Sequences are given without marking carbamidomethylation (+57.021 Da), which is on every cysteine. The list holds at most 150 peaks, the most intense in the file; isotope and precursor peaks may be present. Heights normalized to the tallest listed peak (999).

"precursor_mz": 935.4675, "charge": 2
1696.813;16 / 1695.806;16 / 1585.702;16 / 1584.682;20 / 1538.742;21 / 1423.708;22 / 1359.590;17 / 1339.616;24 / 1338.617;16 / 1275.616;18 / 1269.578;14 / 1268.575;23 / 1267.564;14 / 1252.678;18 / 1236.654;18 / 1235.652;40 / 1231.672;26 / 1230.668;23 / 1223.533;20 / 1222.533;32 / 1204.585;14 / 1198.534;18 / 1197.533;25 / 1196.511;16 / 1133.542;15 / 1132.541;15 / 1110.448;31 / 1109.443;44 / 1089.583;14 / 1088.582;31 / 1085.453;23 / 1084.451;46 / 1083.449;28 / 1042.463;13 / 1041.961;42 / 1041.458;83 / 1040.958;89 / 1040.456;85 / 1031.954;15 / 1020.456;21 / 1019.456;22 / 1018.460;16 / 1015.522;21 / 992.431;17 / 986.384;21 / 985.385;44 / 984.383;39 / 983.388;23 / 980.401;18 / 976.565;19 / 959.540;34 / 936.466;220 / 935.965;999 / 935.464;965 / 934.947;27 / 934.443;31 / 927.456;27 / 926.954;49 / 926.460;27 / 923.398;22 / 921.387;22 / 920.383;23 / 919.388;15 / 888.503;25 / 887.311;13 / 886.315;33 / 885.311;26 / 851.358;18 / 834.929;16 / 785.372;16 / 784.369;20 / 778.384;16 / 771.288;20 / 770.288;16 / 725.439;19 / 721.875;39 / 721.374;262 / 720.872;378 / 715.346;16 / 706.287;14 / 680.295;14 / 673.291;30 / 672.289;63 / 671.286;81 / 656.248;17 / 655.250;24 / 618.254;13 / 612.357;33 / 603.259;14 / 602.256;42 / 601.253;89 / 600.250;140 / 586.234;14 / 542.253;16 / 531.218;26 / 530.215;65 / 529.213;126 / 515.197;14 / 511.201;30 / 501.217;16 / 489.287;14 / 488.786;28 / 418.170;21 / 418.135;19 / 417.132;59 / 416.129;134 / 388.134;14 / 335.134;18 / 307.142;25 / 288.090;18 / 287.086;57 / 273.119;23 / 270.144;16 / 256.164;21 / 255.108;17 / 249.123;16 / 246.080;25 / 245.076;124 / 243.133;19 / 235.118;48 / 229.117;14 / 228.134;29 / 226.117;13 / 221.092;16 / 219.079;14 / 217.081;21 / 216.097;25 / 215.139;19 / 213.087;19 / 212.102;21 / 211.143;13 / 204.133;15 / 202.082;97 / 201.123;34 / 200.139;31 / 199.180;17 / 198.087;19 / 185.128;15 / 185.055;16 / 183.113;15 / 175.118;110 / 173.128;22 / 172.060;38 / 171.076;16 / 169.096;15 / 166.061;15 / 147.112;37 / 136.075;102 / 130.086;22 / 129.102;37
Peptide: SNIDGMFEAYIANLRR
Certainty: strong, 90%
PTMs: none
Formula: C81H128N24O25S
Calculated mass: 1868.9203 Da
Mass error: +0.1 ppm
Intensity explained: 52%
Cleavages seen: 6 of 15
Precursor neutral mass: 1868.920 Da
Fragment matches: 935.965 = prec^2 M+1, 935.464 = prec^2, 720.872 = y12^2, 721.374 = y12^2 M+1, 936.466 = prec^2 M+2, 175.118 = y1, 136.075 = immonium Y, 202.082 = b2, 926.954 = prec-NH3^2, 1235.652 = y10-NH3, 721.875 = y12^2 M+2, 959.540 = y8-NH3, 612.357 = y5-NH3, 1088.582 = y9-NH3, 488.786 = y8^2, 927.456 = prec-NH3^2 M+1, 926.460 = prec-H2O^2, 888.503 = y7-NH3, 1423.708 = y12-NH3, 1538.742 = y13-NH3, 976.565 = y8, 725.439 = y6-NH3, 1236.654 = y10-NH3 M+1, 1252.678 = y10, 778.384 = y13^2, 834.929 = y14^2, 1695.806 = b15, 185.055 = b2-NH3, 1696.813 = b15 M+1, 1089.583 = y9-NH3 M+1, 489.287 = y8^2 M+1, 618.254 = b6

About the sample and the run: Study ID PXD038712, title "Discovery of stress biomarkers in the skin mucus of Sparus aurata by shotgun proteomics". The biological source of the sample is Sparus aurata. Recorded for this sample: material: skin mucus; treatment: hypoxia. The proteins underwent trypsin digestion. The instrument was Q Exactive.